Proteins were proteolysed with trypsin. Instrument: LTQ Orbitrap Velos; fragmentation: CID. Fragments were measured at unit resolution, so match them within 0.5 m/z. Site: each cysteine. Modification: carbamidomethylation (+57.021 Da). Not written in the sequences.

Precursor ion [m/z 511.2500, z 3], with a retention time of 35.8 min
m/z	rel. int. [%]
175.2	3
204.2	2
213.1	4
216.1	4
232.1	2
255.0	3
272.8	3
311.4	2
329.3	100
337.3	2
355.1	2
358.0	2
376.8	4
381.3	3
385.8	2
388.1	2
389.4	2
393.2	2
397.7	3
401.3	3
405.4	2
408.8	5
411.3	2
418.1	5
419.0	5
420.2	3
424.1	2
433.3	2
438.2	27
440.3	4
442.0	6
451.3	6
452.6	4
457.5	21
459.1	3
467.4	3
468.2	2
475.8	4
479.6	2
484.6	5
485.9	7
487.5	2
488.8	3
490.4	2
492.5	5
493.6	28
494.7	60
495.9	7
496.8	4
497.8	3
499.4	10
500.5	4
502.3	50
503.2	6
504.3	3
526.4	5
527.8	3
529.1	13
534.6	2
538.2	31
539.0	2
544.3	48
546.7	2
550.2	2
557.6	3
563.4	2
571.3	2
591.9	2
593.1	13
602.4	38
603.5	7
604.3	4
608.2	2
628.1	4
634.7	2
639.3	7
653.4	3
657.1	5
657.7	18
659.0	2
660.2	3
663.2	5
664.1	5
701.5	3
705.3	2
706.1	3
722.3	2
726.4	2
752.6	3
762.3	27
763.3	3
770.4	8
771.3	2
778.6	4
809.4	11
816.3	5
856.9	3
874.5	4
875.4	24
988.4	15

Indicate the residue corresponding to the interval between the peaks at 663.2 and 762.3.
The interval measures 99.1 and matches valine (V), residue mass 99.1.

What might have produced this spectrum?
#1 CVDGACVLLSQPGR: 99%

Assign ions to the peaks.
175.2 = y1; 329.3 = y3; 457.5 = y4; 544.3 = y5; 657.7 = y6; 770.4 = y7; 663.2 = b6; 762.3 = b7; 875.4 = b8; 438.2 = b8++; 988.4 = b9; 494.7 = b9++; 538.2 = b10++; 602.4 = b11++; 763.3 = b7 isotope; 771.3 = y7 isotope

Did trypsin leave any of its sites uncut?
Zero missed sites.

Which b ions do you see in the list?
b6, b7, b8, b9, b10 and b11.

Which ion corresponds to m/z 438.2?
The signal at m/z 438.2 is annotated b8++: the first 8 residues (CVDGACVL), charge 2+.